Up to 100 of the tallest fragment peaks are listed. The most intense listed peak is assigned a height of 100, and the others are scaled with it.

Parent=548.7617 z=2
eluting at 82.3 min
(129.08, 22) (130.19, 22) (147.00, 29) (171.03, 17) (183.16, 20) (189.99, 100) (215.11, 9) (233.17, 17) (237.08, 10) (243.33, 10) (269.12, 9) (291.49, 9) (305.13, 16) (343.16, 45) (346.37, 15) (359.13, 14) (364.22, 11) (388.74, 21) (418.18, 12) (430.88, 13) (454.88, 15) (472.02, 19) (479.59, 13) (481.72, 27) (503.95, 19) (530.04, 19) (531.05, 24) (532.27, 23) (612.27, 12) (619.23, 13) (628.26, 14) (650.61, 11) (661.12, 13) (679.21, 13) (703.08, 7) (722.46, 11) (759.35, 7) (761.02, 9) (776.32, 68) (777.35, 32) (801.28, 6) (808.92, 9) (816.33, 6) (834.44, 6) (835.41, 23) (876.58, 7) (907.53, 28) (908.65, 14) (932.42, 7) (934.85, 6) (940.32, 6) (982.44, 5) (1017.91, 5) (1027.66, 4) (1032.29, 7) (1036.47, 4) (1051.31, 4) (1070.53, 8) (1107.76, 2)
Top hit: [Acetyl]-M[Oxidation]MPFGGIASK
Posterior probability: 98%
PTMs: acetylation on the N-terminus and oxidation on M1 | Elemental formula: C48H77N11O14S2 | Precursor mass error: -0.4 ppm | Explained intensity: 43% | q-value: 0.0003 | Protein: Calpain-1 catalytic subunit (capn11.L, Q6PAF2) | Position in protein: 1-10 | Protein's organism: Xenopus laevis | Precursor neutral mass: 1095.509 Da | Stretches of unproven order: P3-F4, A8-S9
Ion assignments:
- 189.99: b1
- 776.32: y8
- 777.35: y8 isotope
- 147.00: y1
- 907.53: y9
- 532.27: y6
- 129.08: y1-H2O
- 388.74: y8(2+)
- 305.13: y3
- 908.65: y9 isotope
- 679.21: b6
- 661.12: b6-H2O
- 418.18: y4 or b3
- 759.35: y8-NH3
- 932.42: b9-H2O

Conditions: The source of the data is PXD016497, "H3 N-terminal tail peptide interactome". Derived from Xenopus laevis. Experimental condition: material: egg extract; extract: biotinylated H3.3 N-terminal tail peptide pull-down, streptavidin beads. Protein digestion was performed with trypsin. Precursors were fragmented using HCD; instrument: Orbitrap Fusion. The fragment scans are low resolution (about ±0.5 m/z).